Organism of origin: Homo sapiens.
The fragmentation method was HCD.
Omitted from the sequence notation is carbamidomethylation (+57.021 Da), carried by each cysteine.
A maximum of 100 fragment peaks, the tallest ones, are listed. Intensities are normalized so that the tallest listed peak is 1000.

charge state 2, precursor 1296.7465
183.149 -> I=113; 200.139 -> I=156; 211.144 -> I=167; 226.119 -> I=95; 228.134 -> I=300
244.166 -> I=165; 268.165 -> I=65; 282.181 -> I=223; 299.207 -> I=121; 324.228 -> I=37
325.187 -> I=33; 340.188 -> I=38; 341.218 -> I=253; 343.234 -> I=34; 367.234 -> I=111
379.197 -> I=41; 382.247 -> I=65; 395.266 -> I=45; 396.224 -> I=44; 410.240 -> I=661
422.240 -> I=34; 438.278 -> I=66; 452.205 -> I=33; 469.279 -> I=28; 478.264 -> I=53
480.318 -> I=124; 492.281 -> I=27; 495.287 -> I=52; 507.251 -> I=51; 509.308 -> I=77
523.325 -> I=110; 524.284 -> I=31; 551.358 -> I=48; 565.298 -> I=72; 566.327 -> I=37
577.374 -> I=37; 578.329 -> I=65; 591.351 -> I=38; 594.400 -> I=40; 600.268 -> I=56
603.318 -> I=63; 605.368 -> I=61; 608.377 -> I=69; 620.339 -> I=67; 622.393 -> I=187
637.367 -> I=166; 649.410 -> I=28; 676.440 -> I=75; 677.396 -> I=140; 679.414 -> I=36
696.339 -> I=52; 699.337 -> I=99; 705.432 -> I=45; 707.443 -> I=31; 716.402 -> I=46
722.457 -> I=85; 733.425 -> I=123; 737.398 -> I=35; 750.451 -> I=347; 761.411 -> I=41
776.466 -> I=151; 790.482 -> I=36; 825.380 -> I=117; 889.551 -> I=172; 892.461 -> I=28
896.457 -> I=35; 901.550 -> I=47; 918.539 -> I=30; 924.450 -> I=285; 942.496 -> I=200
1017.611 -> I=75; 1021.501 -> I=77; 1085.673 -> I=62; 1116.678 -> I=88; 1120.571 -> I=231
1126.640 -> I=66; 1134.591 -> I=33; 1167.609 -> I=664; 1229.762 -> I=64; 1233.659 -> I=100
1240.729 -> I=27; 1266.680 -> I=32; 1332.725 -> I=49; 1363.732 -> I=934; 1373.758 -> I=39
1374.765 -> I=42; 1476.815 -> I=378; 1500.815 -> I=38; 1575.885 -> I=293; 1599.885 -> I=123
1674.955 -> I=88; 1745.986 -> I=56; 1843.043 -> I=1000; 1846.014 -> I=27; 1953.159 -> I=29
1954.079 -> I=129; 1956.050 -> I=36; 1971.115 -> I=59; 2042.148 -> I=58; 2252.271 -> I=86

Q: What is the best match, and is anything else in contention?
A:
1. NILPLAQPAVVLPVPQPEIMEVPK: almost certain, 99%

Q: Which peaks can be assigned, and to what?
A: [(183.149, "internal-LP-CO"), (200.139, "a2"), (211.144, "internal-LP"), (226.119, "internal-QP"), (228.134, "b2"), (244.166, "y2"), (268.165, "internal-PAV"), (282.181, "internal-PLA"), (324.228, "internal-ILP"), (325.187, "internal-VPQ"), (340.188, "internal-PEI"), (341.218, "b3"), (343.234, "y3"), (367.234, "internal-PAVV"), (395.266, "internal-LPLA"), (396.224, "internal-QPAV"), (410.240, "internal-PLAQ"), (422.240, "internal-PVPQ"), (480.318, "internal-PAVVL"), (551.358, "b5"), (565.298, "internal-PQPEI"), (577.374, "internal-PAVVLP"), (578.329, "internal-PLAQPA"), (594.400, "a6"), (600.268, "internal-PEIME"), (603.318, "y5"), (605.368, "b6-NH3"), (622.393, "b6"), (696.339, "internal-PQPEIM"), (699.337, "internal-PEIMEV"), (716.402, "y6"), (722.457, "a7"), (733.425, "b7-NH3"), (750.451, "b7"), (918.539, "b9"), (942.496, "y8"), (1017.611, "b10"), (1116.678, "b11"), (1126.640, "y21++"), (1167.609, "y10"), (1229.762, "b12"), (1266.680, "y11"), (1363.732, "y12"), (1476.815, "y13"), (1575.885, "y14"), (1674.955, "y15"), (1745.986, "y16"), (1843.043, "y17"), (1954.079, "y18-NH3"), (1971.115, "y18"), (2042.148, "y19"), (2252.271, "y21")]

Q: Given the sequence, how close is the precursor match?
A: The calculated value is m/z 1296.7453, and the resulting error is +0.9 ppm.

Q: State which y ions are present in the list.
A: y2, y3, y5, y6, y8, y10, y11, y12, y13, y14, y15, y16, y17, y18, y19 and y21.

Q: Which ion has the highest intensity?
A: Ion y17 is the peak at m/z 1843.043: the last 17 residues (PAVVLPVPQPEIMEVPK), charge 1+.